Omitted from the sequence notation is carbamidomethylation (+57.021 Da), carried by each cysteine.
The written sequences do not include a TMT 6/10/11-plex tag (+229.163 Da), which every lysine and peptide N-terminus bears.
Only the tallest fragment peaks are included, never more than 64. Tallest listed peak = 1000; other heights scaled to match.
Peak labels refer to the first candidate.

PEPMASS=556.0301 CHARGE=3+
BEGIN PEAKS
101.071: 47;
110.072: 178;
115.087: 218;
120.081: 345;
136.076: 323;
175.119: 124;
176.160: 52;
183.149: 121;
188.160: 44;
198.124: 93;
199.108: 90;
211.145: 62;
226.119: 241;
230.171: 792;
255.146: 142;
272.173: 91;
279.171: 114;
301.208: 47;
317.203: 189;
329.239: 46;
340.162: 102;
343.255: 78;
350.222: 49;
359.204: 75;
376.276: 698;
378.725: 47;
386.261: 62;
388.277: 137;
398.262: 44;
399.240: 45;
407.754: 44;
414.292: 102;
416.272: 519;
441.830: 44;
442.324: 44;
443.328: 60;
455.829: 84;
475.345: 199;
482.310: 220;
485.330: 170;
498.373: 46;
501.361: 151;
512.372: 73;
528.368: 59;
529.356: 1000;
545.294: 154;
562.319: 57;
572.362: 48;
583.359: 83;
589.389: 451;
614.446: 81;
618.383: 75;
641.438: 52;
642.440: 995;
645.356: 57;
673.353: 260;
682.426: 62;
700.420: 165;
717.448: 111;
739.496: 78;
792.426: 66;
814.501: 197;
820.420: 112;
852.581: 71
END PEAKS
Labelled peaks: y_1+ at 376.276; y_2+ at 475.345; y_3+ at 589.389; y_4+ at 717.448; y_5+ at 814.501; y_5++ at 407.754; b_1+ at 317.203; b_2+ at 416.272; b_3+ at 529.356; b_4+ at 642.440; b_5+ at 739.496; b_6+ at 852.581; y_3-NH3+ at 572.362; y_4-NH3+ at 700.420; y_5-NH3++ at 399.240; b_2-H2O+ at 398.262; a_2+ at 388.277; a_3+ at 501.361; a_4+ at 614.446; internal LP-CO at 183.149; internal PQ-CO at 198.124; internal LP at 211.145; internal PQ at 226.119; internal PQN at 340.162; imm Q at 101.071; tag ion at 230.171
Peptide: SVILPLPQNVK
Match confidence: very high
Mods: only the fixed ones
Formula: C72[13C]8H138N16[15N]2O19
Monoisotopic mass: 1665.0595 Da
Error: +5.4 ppm
Share of listed intensity explained: 63%
Source protein: Translation initiation factor eIF2 assembly protein (Cdc123, Q8CII2)
Location: 25-35
Species: Mus musculus
Order taken from the database: none

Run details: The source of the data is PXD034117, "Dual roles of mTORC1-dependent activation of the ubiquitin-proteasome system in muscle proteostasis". Source species: Mus musculus. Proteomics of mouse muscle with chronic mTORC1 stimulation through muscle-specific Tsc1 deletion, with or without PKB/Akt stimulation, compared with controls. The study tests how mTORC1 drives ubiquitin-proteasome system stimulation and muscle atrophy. Protease used: trypsin. Spectra were acquired on Q Exactive HF.